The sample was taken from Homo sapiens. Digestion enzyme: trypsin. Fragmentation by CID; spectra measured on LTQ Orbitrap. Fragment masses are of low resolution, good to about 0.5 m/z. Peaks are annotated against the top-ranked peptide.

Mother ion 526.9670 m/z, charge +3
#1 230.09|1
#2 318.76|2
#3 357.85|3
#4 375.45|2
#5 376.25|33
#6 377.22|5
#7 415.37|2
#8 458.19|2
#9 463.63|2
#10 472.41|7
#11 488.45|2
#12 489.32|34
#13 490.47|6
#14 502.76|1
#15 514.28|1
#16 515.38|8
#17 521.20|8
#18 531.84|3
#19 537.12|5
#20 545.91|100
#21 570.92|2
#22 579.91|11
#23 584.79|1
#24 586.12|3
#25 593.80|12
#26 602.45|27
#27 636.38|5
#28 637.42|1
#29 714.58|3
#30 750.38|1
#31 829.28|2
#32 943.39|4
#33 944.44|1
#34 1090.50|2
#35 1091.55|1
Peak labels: 376.25 = y1, 489.32 = y2, 636.38 = y3, 750.38 = y4, 458.19 = b2, 357.85 = b4++, 829.28 = b5, 415.37 = b5++, 943.39 = b6, 1090.50 = b7, 545.91 = b7++, 602.45 = b8++, 488.45 = y6-H2O++, 593.80 = b8-H2O++ or b8-NH3++, 521.20 = p-H2O+++, 377.22 = y1 13C, 490.47 = y2 13C, 637.42 = y3 13C, 944.44 = b6 13C, 1091.55 = b7 13C
Sequence: (+229.16)-VEQQDNFLK(+229.16), probability 99%
Mods: a TMT 6/10/11-plex tag on the N-terminus and a TMT 6/10/11-plex tag on K9 | Chemical formula: C65[13C]8H117N15[15N]2O21 | Monoisotopic mass: 1577.8819 Da | Precursor error: -1.7 ppm | Bond coverage: 6 of 8 | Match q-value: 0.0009 | Organism: Homo sapiens | Observed mass: 1577.879 Da | Order not shown by the fragments: V1-E2